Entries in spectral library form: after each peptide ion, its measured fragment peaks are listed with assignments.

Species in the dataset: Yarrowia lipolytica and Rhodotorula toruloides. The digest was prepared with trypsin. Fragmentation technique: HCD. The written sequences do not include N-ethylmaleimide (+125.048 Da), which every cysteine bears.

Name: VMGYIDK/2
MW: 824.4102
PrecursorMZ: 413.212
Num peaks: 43
110.095 3
129.101 6 y1-H2O
130.085 4 y1-NH3
136.075 8 immonium Y
147.112 11 y1
155.117 72
155.132 2
155.138 1
158.099 2
178.323 2
183.112 2
189.068 2 MG internal
193.096 11 GY-CO internal
203.120 72 a2
203.144 1
214.089 2
221.091 9 GY internal
226.118 3
229.117 2 ID internal
231.115 8 b2
244.128 4 y2-H2O
245.112 2 y2-NH3
249.158 2
262.139 39 y2
288.137 2 b3
324.136 1
334.175 5 GYI internal
336.118 1
352.132 14 MGY internal
357.213 2 y3-H2O
363.677 1 y6++
375.223 19 y3
392.180 2 YID internal
407.238 1
437.221 4
449.202 4 GYID internal
465.216 2 MGYI internal
475.225 5
538.286 6 y4
577.294 1 y5-H2O
580.243 4
595.308 100 y5
726.347 72 y6
Match confidence: 99%

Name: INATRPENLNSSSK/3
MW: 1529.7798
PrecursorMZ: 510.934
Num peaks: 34
129.101 2 y1-H2O
147.112 2 y1
183.111 3
200.138 2 a2
211.106 3 b2-NH3
228.133 7 b2
234.144 3 y2
299.170 1 b3
321.175 2 y3
408.208 3 y4
443.235 1 NATR internal
495.925 2
505.254 2 p-NH3+++
522.251 4 y5
566.290 4 y10++
616.814 14 y11++
635.332 1 y6
643.327 3 y12-H2O++
643.820 2 y12-NH3++
652.332 66 y12++
657.326 1
691.837 4
692.327 5
700.349 5 y13-H2O++
700.841 26 y13-NH3++
709.354 100 y13++
714.839 1
749.374 1 y7
879.433 2 b8-NH3
896.455 2 b8
975.472 3 y9
1010.499 1
1184.567 1
1271.590 1
Match confidence: 99%

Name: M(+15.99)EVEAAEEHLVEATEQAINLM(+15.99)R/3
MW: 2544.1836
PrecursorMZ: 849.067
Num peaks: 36
116.217 8
136.075 16
137.278 10
147.112 13
173.128 12
175.118 14 y1
178.321 100
197.127 13
228.807 13
251.150 21 HL internal
259.073 13 b2-H2O
277.082 27 b2
341.799 15
376.154 27 b3
378.167 29
549.282 28 y4
662.361 33 y5
692.305 18 b12++
694.306 32
733.404 27 y6
746.370 20
792.402 24
839.916 49
861.453 34 y7
879.420 21
890.452 18
942.412 17 b17++
988.514 26
990.502 26 y8
1020.997 33 y18++
1059.536 42
1085.521 53 y19++
1135.053 64 y20++
1206.609 44
1291.615 23 y11
1679.523 16
Match confidence: 99%

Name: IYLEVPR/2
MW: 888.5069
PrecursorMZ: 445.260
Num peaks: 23
129.102 1
130.086 2
136.075 30 immonium Y
147.112 3
175.119 2 y1
215.139 1 LE-CO internal
230.128 1
243.133 3 LE internal
249.159 53 a2
255.145 7 y2-NH3
258.123 1
272.171 6 y2
277.154 23 b2
307.186 2 y5++
371.240 15 y3
388.718 1 y6++
390.238 2 b3
482.272 2 y4-H2O
500.282 28 y4
516.208 3
613.366 100 y5
629.294 3
776.428 41 y6
Match confidence: 99%

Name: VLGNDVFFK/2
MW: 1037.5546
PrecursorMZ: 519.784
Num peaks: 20
147.112 2 y1
171.112 1 LG internal
185.165 48 a2
213.159 15 b2
270.181 1 b3
287.098 1 GND internal
294.181 5 y2
386.167 2 GNDV internal
441.249 7 y3
470.250 7 y8++
516.209 1
533.235 2
540.318 4 y4
655.344 3 y5
663.276 1
680.304 1
769.387 5 y6
809.381 2 y7-NH3
826.407 100 y7
939.491 26 y8
Match confidence: 99%